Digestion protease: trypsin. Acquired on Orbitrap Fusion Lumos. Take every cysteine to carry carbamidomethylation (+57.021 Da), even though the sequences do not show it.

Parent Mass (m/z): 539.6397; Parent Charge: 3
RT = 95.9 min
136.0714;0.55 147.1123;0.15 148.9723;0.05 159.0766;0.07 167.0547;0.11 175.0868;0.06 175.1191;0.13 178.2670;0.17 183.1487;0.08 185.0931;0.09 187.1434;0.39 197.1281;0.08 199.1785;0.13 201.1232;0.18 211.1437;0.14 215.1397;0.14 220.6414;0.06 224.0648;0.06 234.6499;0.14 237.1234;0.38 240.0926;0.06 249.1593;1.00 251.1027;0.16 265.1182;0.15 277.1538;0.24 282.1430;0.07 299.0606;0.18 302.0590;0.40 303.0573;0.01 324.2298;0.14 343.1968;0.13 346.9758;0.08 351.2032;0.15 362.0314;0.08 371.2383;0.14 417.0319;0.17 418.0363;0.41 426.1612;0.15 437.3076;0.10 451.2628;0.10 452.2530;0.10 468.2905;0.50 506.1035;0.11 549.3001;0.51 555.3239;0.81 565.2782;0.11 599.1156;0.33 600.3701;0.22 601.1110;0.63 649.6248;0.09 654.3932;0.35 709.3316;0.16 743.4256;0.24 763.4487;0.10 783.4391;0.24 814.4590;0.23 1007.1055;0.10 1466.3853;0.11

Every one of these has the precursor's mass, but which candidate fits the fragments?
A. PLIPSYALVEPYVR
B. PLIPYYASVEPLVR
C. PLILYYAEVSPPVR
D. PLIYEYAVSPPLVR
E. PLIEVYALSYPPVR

Answer: C

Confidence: 99%
Marked peaks: [(175.12, "y1"), (183.15, "a2"), (211.14, "b2"), (234.65, "y4^2+"), (282.14, "int. SPP"), (324.23, "b3"), (371.24, "y3"), (437.31, "b4"), (451.26, "y4-NH3"), (468.29, "y4"), (555.32, "y5"), (600.37, "b5"), (654.39, "y6"), (763.45, "b6"), (783.44, "y7")]